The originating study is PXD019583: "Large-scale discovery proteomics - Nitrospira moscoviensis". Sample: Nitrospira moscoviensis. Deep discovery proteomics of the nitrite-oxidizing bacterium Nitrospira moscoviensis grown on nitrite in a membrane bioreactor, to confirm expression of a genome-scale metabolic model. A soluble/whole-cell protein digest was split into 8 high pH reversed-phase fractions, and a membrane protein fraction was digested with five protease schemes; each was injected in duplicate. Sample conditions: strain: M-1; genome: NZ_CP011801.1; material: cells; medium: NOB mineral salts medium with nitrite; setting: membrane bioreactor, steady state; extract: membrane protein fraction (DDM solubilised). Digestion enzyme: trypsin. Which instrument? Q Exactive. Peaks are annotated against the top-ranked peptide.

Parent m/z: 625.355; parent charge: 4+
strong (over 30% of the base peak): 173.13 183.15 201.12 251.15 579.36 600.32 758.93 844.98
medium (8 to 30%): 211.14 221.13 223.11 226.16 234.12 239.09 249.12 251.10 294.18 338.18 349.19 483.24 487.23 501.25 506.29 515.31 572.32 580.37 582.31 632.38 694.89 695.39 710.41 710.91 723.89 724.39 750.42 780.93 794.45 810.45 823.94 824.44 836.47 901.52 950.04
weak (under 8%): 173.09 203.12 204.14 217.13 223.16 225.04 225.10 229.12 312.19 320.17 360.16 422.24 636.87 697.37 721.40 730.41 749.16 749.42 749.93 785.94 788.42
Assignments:
  173.09 int(TA)
  183.15 int(PI-CO)
  211.14 int(PI)
  223.11 int(SY-CO)
  223.16 a2
  225.10 int(HS)
  251.10 int(SY)
  251.15 b2
  294.18 int(PIT-H2O)
  312.19 int(PIT)
  320.17 b3-H2O
  338.18 b3
  349.19 b6^2
  360.16 int(PFD)
  483.24 b4-H2O
  487.23 int(HSYV)
  501.25 b4
  506.29 y13^3
  572.32 a5
  579.36 y10^2
  582.31 b5-H2O
  600.32 b5
  636.87 y11^2
  697.37 b6
  710.41 y12^2
  710.91 y12^2 iso1
  749.93 y13-H2O^2
  750.42 y13-NH3^2
  758.93 y13^2
  785.94 y14-NH3^2
  794.45 y14^2
  810.45 b7
  836.47 y15-NH3^2
  844.98 y15^2
  901.52 y16^2
  950.04 y17^2
Best hit: IHSYVPITAPFDSRVIARNLTK - 99%
Elemental formula: C114H184N32O31; Backbone bonds with an ion: 11 of 21; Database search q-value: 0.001; From protein: Putative Heavy metal efflux system, membrane fusion protein (NITMOv2_2615, A0A0K2GDK0); Species: Nitrospira moscoviensis; Precursor neutral mass: 2497.391 Da